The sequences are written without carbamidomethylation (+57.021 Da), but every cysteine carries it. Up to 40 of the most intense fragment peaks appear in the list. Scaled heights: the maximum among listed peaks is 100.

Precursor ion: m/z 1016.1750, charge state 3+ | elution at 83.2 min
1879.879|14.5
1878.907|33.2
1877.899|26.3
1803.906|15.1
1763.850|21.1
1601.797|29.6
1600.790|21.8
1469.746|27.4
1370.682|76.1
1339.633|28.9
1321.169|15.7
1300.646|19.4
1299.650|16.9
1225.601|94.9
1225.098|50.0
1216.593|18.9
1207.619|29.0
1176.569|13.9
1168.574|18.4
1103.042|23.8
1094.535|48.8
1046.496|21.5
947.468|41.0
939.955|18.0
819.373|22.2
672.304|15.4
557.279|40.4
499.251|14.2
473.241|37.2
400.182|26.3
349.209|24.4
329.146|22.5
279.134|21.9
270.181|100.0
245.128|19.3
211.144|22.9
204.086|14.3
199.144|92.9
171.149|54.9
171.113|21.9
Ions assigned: y5 (557.279); y6 (672.304); y7 (819.373); y8 (947.468); y9 (1094.535); y10 (1207.619); y11 (1370.682); y12 (1469.746); y13 (1600.790); y14 (1763.850); y15 (1877.899); y17++ (1046.496); y18++ (1103.042); y19++ (1176.569); y20++ (1225.098); y22++ (1339.633); b2 (199.144); b3 (270.181); y20-NH3++ (1216.593); a2 (171.149); internal VA (171.113); internal PF (245.128); internal VND (329.146); internal AVND (400.182); internal DPFI (473.241); y20++ iso1 (1225.601); y13 iso1 (1601.797); y15 iso1 (1878.907)
Matches:
* VVAVNDPFIDVNYMVYLFKFDSTHGR | 0.99
Modified residues: none | Error: -0.9 ppm | Bonds covered: 18 of 25 | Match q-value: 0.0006 | Neutral mass: 3045.503 Da

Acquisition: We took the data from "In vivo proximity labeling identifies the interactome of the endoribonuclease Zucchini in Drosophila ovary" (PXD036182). Derived from Drosophila melanogaster. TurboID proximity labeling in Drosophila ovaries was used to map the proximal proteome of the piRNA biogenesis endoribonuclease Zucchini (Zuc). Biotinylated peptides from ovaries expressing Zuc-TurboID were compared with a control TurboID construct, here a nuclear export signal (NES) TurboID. Sample details: material: ovary; genotype: transgenic Zucchini-TurboID; treatment: bait: Zucchini-TurboID; extract: streptavidin-enriched biotinylated peptides. The protein sample was treated with trypsin for digestion. The measurements used Orbitrap Eclipse as the mass spectrometer and HCD for fragmentation.